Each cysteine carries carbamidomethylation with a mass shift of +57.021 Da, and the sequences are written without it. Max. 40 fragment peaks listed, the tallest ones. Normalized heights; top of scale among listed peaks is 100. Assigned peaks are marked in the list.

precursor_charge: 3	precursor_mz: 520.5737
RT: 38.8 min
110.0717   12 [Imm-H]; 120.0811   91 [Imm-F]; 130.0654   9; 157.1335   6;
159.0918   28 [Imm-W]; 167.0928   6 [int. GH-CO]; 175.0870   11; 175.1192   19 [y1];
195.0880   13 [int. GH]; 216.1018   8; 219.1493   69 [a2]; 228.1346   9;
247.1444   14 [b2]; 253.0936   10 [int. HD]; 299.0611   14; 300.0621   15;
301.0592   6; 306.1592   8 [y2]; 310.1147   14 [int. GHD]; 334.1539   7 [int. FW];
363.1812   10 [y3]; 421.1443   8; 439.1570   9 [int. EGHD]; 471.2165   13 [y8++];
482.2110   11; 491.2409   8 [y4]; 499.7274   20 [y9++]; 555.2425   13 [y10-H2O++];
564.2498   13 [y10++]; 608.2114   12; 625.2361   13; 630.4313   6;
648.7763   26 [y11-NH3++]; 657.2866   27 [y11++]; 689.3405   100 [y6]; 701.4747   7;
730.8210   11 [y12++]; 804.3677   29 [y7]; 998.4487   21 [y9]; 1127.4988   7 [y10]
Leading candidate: VFWEGHDPTQGMR
Probability: 99%
Also possible: n/a
Mass error: +0.4 ppm | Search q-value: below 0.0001 | Source protein: Peptide methionine sulfoxide reductase MsrA (msrA, Q0RCK0) | Organism: Frankia alni | Residues whose order the peaks leave open: P8-T9

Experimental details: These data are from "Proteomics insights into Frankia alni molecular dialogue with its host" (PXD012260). Organism(s): Frankia alni ACN14a. Recorded for this sample: strain: ACN14a. Proteolysis: trypsin. Mass spectrometer: Q Exactive.